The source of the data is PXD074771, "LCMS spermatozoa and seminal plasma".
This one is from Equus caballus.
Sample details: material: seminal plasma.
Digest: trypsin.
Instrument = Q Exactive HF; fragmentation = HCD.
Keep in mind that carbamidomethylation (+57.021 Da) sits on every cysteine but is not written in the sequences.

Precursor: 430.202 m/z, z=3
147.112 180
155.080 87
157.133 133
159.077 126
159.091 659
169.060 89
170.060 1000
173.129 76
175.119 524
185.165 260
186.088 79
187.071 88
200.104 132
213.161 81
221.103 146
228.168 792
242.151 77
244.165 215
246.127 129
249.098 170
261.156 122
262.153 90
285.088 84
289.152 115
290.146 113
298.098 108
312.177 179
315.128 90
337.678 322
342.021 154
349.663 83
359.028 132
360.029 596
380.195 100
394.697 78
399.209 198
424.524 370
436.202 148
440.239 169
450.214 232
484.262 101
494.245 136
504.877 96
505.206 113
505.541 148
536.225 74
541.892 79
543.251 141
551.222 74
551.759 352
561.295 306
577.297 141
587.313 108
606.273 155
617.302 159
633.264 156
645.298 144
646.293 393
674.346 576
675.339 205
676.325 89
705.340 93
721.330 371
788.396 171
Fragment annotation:
159.09 immonium W
175.12 y1
289.15 y4²⁺
312.18 y2
315.13 internal-DAQ
337.68 y5²⁺
394.70 y6²⁺
424.52 parent-NH3³⁺
440.24 y3
450.21 y7-NH3²⁺
494.25 y8²⁺
543.25 y9-NH3²⁺
551.76 y9²⁺
577.30 y4
674.35 y5
788.40 y6
Matches:
- WDAQNPHQHR (prob. 0.99)
Modified residues: none
Chemical formula: C55H77N21O16
Intensity explained: 33%
Cleavages seen: 8 of 9
From protein: Hepatocyte growth factor-like protein (MST1, A0A9L0S9Z6)
Taxon: Equus caballus
Stretches of unproven order: A3-Q4